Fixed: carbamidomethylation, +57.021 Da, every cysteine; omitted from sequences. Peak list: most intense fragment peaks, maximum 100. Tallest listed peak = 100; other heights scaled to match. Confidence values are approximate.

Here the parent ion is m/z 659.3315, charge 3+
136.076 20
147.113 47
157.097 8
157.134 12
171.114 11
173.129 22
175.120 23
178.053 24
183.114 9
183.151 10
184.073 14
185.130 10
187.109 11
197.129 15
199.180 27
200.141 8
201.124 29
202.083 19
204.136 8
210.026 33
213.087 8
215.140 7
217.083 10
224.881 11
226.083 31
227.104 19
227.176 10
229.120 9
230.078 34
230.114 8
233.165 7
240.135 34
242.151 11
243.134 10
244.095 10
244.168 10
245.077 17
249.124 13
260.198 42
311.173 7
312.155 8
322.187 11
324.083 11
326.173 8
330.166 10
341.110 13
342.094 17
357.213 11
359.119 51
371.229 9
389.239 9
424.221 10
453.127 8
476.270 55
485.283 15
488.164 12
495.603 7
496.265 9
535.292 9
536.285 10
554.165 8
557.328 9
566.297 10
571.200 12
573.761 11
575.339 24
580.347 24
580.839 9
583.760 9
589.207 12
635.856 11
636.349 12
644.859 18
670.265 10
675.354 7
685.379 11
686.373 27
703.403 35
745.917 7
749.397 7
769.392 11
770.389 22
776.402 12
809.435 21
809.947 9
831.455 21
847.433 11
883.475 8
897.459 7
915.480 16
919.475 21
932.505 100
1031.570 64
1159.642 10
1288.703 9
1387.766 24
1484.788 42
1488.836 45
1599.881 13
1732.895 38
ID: (+42.01)-SNDETVEKVTQQVSELK, probability 99%
Modifications: acetylation on the N-terminus
Elemental formula: C82H138N22O34
Theoretical neutral mass: 1974.9746 Da
Precursor error: -1.0 ppm
Explained intensity: 61%
Backbone bonds with an ion: 15 of 16
Observed mass: 1974.973 Da
Residues the ladder does not order: S1-N2
Assigned peaks: 147.113 [y1], 173.129 [int TV-CO], 183.114 [int TV-H2O], 187.109 [int VS], 201.124 [int TV], 202.083 [int ND-CO], 215.140 [int EL-CO], 217.083 [int SE], 226.083 [b2-H2O], 229.120 [int VE], 230.078 [int ND], 230.114 [int TQ], 243.134 [int EL], 244.095 [b2], 245.077 [int DE], 260.198 [y2], 312.155 [int ETV-H2O], 330.166 [int ETV], 341.110 [b3-H2O], 342.094 [b3-NH3], 357.213 [int VEK], 359.119 [b3], 371.229 [y3-H2O], 389.239 [y3], 476.270 [y4], 488.164 [b4], 557.328 [y5-H2O], 571.200 [b5-H2O], 575.339 [y5], 580.347 [y10²⁺], 589.207 [b5], 635.856 [y11-H2O²⁺], 636.349 [y11-NH3²⁺], 644.859 [y11²⁺], 670.265 [b6-H2O], 685.379 [y6-H2O], 686.373 [y6-NH3], 703.403 [y6], 809.435 [y14²⁺], 831.455 [y7], 915.480 [y8-NH3], 932.505 [y8], 1031.570 [y9], 1288.703 [y11], 1387.766 [y12], 1488.836 [y13], 1599.881 [y14-H2O], 1732.895 [y15]

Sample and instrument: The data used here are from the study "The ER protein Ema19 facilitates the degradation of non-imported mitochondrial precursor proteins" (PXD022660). The study covers Chlamydomonas reinhardtii and Saccharomyces cerevisiae. Recorded for this sample: material: cell lysate; medium: full medium with 2% glucose; extract: GFP-Trap co-immunoprecipitation, on-bead tryptic digest. Protein cleavage by trypsin. The instrument used was Q Exactive HF. Fragments with a clear isotope pattern were recalculated as singly charged ions.